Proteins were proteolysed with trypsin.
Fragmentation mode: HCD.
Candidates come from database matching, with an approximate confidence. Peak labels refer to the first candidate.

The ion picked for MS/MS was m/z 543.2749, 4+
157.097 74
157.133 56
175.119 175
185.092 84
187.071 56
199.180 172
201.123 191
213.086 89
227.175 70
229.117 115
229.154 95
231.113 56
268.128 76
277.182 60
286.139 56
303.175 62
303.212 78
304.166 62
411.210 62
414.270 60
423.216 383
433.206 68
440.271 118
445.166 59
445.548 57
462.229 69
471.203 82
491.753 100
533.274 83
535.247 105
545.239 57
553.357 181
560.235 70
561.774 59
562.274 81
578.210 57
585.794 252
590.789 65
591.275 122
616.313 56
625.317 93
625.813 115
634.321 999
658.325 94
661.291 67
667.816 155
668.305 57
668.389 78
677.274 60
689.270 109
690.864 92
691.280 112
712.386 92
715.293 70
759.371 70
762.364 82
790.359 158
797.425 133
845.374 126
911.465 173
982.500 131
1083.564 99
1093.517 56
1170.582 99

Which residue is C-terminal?
Arginine (R)

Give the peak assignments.
634.321 = y(11)++, 423.216 = y(11)+++, 585.794 = y(10)++, 201.123 = a(2), 553.357 = y(4), 175.119 = y(1), 911.465 = y(7), 790.359 = b(7), 797.425 = y(6), 982.500 = y(8), 440.271 = y(3), 625.813 = y(11)-NH3++, 229.117 = b(2), 491.753 = y(8)++, 1170.582 = y(10), 625.317 = y(11)-H2O++, 690.864 = y(12)++, 185.092 = int PS, 533.274 = y(9)-H2O++, 762.364 = a(7), 303.212 = y(2), 268.128 = int PST-H2O, 157.097 = int PS-CO, 433.206 = int EGFV, 304.166 = int GFV, 277.182 = y(4)++, 187.071 = int EG, 286.139 = int PST

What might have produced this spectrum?
LDEEGFVLPSTANEDIHKR, 99%

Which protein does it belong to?
FAST kinase domain-containing protein 3, mitochondrial (FASTKD3, Q14CZ7), residues 572 to 590.

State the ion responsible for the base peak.
m/z 634.321: y(11)++, the last 11 residues (PSTANEDIHKR), charge 2+.

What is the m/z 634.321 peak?
m/z 634.321 is identified as y(11)++, representing the last 11 residues (PSTANEDIHKR), charge 2+.

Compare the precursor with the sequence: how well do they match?
The computed m/z is 543.2748; the error is therefore +0.1 ppm.